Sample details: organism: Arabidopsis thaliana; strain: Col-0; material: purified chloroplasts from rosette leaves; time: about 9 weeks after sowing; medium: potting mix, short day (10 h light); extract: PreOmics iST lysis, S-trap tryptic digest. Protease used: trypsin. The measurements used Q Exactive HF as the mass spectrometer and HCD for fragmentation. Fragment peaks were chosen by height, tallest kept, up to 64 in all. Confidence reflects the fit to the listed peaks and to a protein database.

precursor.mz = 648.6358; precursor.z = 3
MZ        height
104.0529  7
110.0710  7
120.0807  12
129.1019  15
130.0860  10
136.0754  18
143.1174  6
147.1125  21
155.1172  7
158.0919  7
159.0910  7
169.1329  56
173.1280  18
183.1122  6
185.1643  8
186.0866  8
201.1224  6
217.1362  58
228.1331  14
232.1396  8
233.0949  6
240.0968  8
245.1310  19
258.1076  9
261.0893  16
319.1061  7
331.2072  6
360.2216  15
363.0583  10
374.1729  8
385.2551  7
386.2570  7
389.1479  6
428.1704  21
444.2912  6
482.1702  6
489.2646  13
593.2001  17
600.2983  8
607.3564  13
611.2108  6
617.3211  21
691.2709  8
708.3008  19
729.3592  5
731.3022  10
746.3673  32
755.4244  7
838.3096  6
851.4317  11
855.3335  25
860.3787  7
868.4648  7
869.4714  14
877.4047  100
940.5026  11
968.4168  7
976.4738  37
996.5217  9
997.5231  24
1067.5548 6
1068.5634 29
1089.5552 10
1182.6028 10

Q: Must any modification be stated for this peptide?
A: The answer is yes: oxidation on M7.

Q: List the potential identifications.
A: LMEYGNM(ox)LVMEQENVK (prob. 99%)

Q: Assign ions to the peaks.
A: imm M = 104.0529; y(1)-H2O = 129.1019; y(1)-NH3 = 130.0860; imm Y = 136.0754; y(1) = 147.1125; a(2) = 217.1362; int(ME-CO) = 233.0949; int(EQ-H2O) = 240.0968; b(2) = 245.1310; int(EQ) = 258.1076; int(ME) = 261.0893; int(GNM(ox)) = 319.1061; y(3) = 360.2216; b(3) = 374.1729; int(MEQ) = 389.1479; int(YGNM(ox)) = 482.1702; y(4) = 489.2646; y(5)-NH3 = 600.2983; y(5) = 617.3211; b(6)-NH3 = 691.2709; b(6) = 708.3008; y(6) = 746.3673; b(7)-NH3 = 838.3096; b(7) = 855.3335; y(7)-NH3 = 860.3787; y(7) = 877.4047; b(8) = 968.4168; y(8) = 976.4738; y(9) = 1089.5552
Further peaks fit a co-eluting peptide: INAGANFYIVGR/2 at m/z 647.85, with b(2) = 228.1331; y(2) = 232.1396; y(3) = 331.2072; y(4) = 444.2912; y(5) = 607.3564; y(7) = 868.4648; y(9) = 996.5217; y(10) = 1067.5548